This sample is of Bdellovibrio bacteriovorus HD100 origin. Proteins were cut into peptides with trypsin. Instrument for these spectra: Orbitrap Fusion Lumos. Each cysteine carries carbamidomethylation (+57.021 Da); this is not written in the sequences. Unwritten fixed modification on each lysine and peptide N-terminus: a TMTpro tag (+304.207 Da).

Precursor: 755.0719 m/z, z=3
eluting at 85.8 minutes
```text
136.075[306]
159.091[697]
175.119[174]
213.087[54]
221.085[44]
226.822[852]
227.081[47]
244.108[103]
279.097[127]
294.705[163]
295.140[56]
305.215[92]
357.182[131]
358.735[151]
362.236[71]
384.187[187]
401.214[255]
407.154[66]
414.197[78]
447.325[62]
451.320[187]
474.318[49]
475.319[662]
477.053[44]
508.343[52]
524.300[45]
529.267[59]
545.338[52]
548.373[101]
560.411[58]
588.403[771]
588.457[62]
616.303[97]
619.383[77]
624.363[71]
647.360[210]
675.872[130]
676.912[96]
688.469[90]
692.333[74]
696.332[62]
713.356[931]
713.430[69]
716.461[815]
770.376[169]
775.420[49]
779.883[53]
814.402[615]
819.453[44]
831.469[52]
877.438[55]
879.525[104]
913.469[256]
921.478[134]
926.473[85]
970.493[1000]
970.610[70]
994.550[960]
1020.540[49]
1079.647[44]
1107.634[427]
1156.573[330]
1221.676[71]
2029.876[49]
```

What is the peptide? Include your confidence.
GLLQYDLWGVTPSQPER, probability 0.99

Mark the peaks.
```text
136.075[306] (Imm-Y)
159.091[697] (Imm-W)
175.119[174] (y_1)
213.087[54] (?)
221.085[44] (?)
226.822[852] (?)
227.081[47] (?)
244.108[103] (internal WG)
279.097[127] (internal YD)
294.705[163] (?)
295.140[56] (?)
305.215[92] (cleaved tag)
357.182[131] (y_6(2+))
358.735[151] (?)
362.236[71] (b_1)
384.187[187] (y_3-17)
401.214[255] (y_3)
407.154[66] (internal QYD)
414.197[78] (internal TPSQ)
447.325[62] (a_2)
451.320[187] (?)
474.318[49] (?)
475.319[662] (b_2)
477.053[44] (?)
508.343[52] (?)
524.300[45] (?)
529.267[59] (y_4)
545.338[52] (?)
548.373[101] (?)
560.411[58] (a_3)
588.403[771] (b_3)
588.457[62] (?)
616.303[97] (y_5)
619.383[77] (?)
624.363[71] (?)
647.360[210] (?)
675.872[130] (?)
676.912[96] (?)
688.469[90] (a_4)
692.333[74] (?)
696.332[62] (y_6-17)
713.356[931] (y_6)
713.430[69] (?)
716.461[815] (b_4)
770.376[169] (?)
775.420[49] (?)
779.883[53] (?)
814.402[615] (y_7)
819.453[44] (?)
831.469[52] (?)
877.438[55] (?)
879.525[104] (b_5)
913.469[256] (y_8)
921.478[134] (?)
926.473[85] (?)
970.493[1000] (y_9)
970.610[70] (?)
994.550[960] (b_6)
1020.540[49] (?)
1079.647[44] (?)
1107.634[427] (b_7)
1156.573[330] (y_10)
1221.676[71] (?)
2029.876[49] (?)
```

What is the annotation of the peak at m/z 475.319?
You are looking at b_2 at m/z 475.319, which corresponds to the first 2 residues (GL), charge 1+.

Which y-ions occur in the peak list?
y1, y3, y4, y5, y6, y7, y8, y9 and y10.

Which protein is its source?
Ribonucleoside-diphosphate reductase (nrdA, Q6MLM3), residues 566 to 582.